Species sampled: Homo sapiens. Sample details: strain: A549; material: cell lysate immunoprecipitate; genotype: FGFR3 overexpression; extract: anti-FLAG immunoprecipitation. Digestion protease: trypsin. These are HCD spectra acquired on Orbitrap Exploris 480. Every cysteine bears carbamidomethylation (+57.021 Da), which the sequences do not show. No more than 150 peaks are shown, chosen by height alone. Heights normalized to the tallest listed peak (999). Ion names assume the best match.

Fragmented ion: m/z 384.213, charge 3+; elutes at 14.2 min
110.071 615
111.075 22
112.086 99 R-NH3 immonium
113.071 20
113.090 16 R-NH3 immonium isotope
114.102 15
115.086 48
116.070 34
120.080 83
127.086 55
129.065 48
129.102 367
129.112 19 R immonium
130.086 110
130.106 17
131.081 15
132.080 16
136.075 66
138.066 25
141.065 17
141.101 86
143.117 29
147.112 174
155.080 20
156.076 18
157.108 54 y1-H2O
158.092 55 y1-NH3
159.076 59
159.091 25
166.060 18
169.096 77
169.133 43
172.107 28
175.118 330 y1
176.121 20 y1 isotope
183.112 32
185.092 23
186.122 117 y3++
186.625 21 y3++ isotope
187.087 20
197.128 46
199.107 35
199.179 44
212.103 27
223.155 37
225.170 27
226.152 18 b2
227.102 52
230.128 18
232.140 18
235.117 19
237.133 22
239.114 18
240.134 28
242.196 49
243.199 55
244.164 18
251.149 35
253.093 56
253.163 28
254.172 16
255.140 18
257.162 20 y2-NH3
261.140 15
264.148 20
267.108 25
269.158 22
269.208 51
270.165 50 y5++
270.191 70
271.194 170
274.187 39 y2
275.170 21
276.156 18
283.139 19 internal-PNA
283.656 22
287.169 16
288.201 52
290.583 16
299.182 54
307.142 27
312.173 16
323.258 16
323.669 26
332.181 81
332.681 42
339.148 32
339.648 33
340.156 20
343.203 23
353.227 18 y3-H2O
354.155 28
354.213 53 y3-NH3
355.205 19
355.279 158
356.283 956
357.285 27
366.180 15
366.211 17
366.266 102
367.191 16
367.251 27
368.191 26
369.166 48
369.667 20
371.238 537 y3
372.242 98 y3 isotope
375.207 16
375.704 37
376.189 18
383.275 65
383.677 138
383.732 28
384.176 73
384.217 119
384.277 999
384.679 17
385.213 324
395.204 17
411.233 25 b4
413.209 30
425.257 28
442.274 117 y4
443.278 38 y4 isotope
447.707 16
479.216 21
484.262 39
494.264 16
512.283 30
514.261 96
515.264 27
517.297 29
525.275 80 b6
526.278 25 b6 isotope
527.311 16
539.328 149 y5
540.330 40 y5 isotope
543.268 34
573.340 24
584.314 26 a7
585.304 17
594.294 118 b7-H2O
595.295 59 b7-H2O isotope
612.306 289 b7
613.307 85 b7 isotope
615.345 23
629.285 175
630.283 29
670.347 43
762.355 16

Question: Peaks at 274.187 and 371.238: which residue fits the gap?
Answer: Gap: 97.051 | Match: proline (P) | Residue mass: 97.053

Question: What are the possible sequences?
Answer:
  KPNAGGSPAPVR	99%

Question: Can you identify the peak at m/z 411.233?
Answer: The peak at m/z 411.233 is b4: the first 4 residues (KPNA), charge 1+.

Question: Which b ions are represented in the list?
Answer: b2, b4, b6 and b7.

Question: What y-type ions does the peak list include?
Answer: y1, y2, y3, y4 and y5.

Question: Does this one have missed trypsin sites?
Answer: None.